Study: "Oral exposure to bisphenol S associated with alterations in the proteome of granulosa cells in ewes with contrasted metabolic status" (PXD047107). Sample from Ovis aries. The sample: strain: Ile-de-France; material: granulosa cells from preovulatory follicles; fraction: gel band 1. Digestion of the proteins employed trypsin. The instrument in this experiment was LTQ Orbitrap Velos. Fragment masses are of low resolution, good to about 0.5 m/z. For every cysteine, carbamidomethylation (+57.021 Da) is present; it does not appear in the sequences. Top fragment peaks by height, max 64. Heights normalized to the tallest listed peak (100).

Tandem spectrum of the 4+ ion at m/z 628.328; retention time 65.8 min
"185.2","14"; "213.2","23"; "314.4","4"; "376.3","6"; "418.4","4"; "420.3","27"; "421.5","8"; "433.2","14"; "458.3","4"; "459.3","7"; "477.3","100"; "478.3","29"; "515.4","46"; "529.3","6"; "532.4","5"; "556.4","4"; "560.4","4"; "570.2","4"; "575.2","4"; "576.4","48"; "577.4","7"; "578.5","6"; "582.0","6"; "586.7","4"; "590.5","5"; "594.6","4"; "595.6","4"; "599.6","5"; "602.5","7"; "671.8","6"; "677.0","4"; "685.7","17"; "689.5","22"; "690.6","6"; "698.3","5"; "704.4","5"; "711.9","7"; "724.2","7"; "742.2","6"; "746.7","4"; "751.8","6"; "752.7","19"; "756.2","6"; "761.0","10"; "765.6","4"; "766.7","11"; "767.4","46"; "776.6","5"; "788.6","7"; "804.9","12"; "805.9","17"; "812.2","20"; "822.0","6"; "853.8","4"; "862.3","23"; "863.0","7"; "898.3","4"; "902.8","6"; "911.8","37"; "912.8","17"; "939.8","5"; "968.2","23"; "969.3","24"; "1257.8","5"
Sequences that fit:
1. VLEDSDLKKSDIDEIVLVGGSTR plus a sodium ion in place of a proton (+21.982 Da), site not determined, 0.90
Neutral mass: 2509.283 Da
Peak annotations: 185.2 -> a2+ | 213.2 -> b2+ | 314.4 -> a3+ | 420.3 -> y4+ | 421.5 -> y4+ 13C | 459.3 -> y5-H2O+ | 477.3 -> y5+ | 478.3 -> y5+ 13C | 576.4 -> y6+ | 577.4 -> y6+ 13C | 685.7 -> y19+++ | 689.5 -> y7+ | 690.6 -> y7+ 13C | 788.6 -> y8+ | 804.9 -> y22+++ | 805.9 -> y15++ or b14++ | 862.3 -> b15++ | 911.8 -> b16++ | 968.2 -> b17++